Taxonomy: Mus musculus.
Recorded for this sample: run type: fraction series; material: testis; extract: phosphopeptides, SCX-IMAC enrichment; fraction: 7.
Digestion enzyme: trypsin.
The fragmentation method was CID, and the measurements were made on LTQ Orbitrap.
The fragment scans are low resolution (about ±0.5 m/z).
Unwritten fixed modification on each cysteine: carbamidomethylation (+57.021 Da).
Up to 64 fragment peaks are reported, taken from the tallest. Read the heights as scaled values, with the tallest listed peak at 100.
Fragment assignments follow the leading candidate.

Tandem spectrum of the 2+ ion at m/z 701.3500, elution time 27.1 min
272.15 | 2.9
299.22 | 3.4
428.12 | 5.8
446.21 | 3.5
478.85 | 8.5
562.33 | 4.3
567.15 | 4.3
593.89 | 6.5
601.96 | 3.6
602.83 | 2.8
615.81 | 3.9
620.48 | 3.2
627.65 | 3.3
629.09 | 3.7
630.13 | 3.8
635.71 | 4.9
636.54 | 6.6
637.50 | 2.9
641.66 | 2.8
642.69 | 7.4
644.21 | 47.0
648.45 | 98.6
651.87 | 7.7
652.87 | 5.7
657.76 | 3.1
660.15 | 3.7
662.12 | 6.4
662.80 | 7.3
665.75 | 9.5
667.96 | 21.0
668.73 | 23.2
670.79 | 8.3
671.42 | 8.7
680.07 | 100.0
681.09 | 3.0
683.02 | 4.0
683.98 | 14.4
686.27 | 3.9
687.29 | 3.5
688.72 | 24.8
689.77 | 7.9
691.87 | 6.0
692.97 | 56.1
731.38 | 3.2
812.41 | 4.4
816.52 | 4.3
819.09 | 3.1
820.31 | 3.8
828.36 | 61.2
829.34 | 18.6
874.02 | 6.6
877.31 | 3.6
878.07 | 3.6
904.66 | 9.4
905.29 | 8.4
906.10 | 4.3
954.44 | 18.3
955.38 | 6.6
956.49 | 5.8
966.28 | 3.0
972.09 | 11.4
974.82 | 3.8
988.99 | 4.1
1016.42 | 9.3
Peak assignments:
| m/z | ion |
|---|---|
| 731.38 | y7 |
| 828.36 | y8 |
| 671.42 | b6 |
| 478.85 | y9^2 or b9^2 |
| 829.34 | y8 isotope |
ID: [+43.0058]-TATEKPGVEEAAR (0.85); else other (0.15)
Bond coverage: 2 of 12 | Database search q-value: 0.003 | Protein match: NADPH:adrenodoxin oxidoreductase, mitochondrial (Fdxr, Q61578) | Neutral mass: 1400.685 Da